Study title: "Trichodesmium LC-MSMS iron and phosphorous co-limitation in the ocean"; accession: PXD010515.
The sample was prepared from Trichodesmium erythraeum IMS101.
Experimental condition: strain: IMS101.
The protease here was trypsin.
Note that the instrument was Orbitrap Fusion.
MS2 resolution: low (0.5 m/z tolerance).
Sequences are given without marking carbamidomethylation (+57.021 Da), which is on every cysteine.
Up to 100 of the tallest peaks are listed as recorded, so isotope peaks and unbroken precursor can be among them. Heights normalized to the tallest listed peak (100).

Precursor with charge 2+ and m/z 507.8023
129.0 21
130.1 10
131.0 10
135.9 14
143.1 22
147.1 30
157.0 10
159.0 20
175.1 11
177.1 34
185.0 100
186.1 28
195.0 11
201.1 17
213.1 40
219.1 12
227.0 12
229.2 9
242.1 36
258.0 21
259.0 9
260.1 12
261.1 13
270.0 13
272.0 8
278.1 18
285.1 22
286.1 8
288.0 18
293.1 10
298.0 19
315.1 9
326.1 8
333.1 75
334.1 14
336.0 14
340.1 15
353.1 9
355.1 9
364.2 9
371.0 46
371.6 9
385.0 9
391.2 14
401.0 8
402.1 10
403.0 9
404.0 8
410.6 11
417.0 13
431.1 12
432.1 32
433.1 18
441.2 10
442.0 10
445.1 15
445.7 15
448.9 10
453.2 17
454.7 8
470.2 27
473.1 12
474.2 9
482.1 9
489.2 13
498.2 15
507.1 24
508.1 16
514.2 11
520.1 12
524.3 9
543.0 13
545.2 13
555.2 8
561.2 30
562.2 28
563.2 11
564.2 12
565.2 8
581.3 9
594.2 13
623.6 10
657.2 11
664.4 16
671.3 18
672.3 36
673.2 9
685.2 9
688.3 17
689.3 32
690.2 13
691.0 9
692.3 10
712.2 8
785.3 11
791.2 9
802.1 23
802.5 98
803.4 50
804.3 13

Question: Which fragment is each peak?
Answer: 147.1 [y1 +K], 333.1 [y2 +W], 432.1 [y3 +V], 561.2 [y4 +E], 689.3 [y5 +Q], 802.5 [y6 +L], 213.1 [b2 +VI], 326.1 [b3 +L], 129.0 [y1-H2O], 315.1 [y2-H2O], 195.0 [b2-H2O], 185.0 [a2], 159.0 [imm(W)], 690.2 [y5 M+1], 803.4 [y6 M+1]

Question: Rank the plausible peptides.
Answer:
#1 VILQEVWK | very high

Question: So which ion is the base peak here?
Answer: Ion: a2. m/z: 185.0. Corresponds to the first 2 residues (VI), charge 1+, minus CO.

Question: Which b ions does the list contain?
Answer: b2 and b3.